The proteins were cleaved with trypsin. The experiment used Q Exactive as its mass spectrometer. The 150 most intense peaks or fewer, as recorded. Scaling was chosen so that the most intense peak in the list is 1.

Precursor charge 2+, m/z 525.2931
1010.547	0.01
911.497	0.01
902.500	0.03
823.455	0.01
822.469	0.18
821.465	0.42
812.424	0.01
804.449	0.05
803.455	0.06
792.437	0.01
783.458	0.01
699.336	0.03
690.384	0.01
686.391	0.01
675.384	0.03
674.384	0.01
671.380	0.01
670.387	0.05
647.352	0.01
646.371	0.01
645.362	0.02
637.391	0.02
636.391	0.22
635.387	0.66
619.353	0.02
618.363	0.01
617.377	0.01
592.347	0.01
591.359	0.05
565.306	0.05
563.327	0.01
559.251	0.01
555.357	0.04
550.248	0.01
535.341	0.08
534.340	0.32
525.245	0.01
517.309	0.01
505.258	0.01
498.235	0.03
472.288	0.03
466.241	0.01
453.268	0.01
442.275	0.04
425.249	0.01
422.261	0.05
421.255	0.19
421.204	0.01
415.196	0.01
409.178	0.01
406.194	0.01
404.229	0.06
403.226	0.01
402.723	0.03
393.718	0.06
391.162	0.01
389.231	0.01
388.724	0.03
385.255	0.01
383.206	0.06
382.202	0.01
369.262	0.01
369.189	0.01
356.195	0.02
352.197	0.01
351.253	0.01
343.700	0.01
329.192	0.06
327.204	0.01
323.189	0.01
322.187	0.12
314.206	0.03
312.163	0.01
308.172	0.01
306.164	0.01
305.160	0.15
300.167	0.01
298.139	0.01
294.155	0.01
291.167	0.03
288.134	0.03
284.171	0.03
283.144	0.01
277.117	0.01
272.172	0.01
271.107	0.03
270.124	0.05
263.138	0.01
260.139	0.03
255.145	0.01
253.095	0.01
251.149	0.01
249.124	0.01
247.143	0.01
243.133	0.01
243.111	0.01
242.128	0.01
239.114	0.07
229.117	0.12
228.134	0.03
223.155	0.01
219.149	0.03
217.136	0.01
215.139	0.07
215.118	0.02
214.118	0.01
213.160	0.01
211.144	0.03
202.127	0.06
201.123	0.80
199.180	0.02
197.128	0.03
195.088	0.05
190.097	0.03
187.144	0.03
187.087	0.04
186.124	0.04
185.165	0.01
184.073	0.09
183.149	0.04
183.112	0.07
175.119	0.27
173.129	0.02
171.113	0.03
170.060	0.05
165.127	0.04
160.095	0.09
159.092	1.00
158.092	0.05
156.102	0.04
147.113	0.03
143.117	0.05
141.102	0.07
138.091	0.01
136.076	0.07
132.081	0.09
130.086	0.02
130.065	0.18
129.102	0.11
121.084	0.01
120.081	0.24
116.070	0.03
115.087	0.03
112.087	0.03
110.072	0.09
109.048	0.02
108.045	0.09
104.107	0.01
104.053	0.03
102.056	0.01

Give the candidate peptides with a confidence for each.
DLWTLVFR
Match probability: 99%
Other candidates: none

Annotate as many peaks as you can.
112.087	immonium R-NH3
120.081	immonium F
121.084	immonium F isotope
158.092	y1-NH3
159.092	immonium W
160.095	immonium W isotope
175.119	y1
185.165	int LV-CO
187.144	int TL-CO
197.128	int TL-H2O
201.123	a2
202.127	a2 isotope
213.160	int LV
215.139	int TL
219.149	int VF-CO
229.117	b2
247.143	int VF
260.139	int WT-CO
270.124	int WT-H2O
288.134	int WT
305.160	y2-NH3
306.164	y2-NH3 isotope
314.206	int TLV
322.187	y2
323.189	y2 isotope
402.723	y6-NH3 2+
403.226	y6-NH3 2+ isotope
404.229	y3-NH3
415.196	b3
421.255	y3
422.261	y3 isotope
498.235	b4-H2O
517.309	y4-NH3
534.340	y4
535.341	y4 isotope
617.377	y5-H2O
618.363	y5-NH3
635.387	y5
636.391	y5 isotope
637.391	y5 2nd isotope
803.455	y6-H2O
821.465	y6
822.469	y6 isotope

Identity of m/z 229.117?
The peak at m/z 229.117 is b2: the first 2 residues (DL), charge 1+.

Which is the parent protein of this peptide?
Trafficking protein particle complex subunit 6B (NCU06212, Q7SBB1), residues 171 to 178.